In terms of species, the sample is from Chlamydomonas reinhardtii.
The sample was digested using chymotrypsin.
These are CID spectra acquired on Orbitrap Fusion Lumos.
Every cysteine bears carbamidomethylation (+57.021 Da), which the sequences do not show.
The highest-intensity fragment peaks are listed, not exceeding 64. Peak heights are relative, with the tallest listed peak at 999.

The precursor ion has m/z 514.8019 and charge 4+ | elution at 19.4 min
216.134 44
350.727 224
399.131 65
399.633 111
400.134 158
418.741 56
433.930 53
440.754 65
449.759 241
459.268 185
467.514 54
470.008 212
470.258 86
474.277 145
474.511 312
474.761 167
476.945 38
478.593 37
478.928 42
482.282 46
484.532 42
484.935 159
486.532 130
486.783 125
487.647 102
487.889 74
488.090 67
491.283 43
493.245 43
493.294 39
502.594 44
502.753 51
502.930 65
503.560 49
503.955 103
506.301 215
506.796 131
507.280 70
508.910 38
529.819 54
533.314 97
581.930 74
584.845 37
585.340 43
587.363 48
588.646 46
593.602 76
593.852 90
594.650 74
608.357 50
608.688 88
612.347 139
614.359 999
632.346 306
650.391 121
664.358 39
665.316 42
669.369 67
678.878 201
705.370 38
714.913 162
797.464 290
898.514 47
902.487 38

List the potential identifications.
1. SKGNLKELQTKEIKNGRL: 0.99

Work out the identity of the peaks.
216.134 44 b2+
350.727 224 y6++
399.131 65 ?
399.633 111 ?
400.134 158 ?
418.741 56 ?
433.930 53 y11+++
440.754 65 ?
449.759 241 ?
459.268 185 y4+
467.514 54 ?
470.008 212 ?
470.258 86 ?
474.277 145 ?
474.511 312 ?
474.761 167 ?
476.945 38 y12+++
478.593 37 ?
478.928 42 ?
482.282 46 ?
484.532 42 ?
484.935 159 ?
486.532 130 ?
486.783 125 ?
487.647 102 ?
487.889 74 ?
488.090 67 ?
491.283 43 ?
493.245 43 ?
493.294 39 ?
502.594 44 ?
502.753 51 ?
502.930 65 ?
503.560 49 ?
503.955 103 ?
506.301 215 ?
506.796 131 ?
507.280 70 ?
508.910 38 ?
529.819 54 y9++
533.314 97 b14+++
581.930 74 ?
584.845 37 y10-H2O++
585.340 43 y10-NH3++
587.363 48 y5+
588.646 46 ?
593.602 76 ?
593.852 90 y10++
594.650 74 ?
608.357 50 ?
608.688 88 ?
612.347 139 ?
614.359 999 b11++
632.346 306 ?
650.391 121 y11++
664.358 39 ?
665.316 42 ?
669.369 67 ?
678.878 201 b12++
705.370 38 ?
714.913 162 y12++
797.464 290 ?
898.514 47 ?
902.487 38 ?

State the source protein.
Chlorophyll a-b binding protein, chloroplastic (LhcI-3, Q75VY8), residues 175 to 192.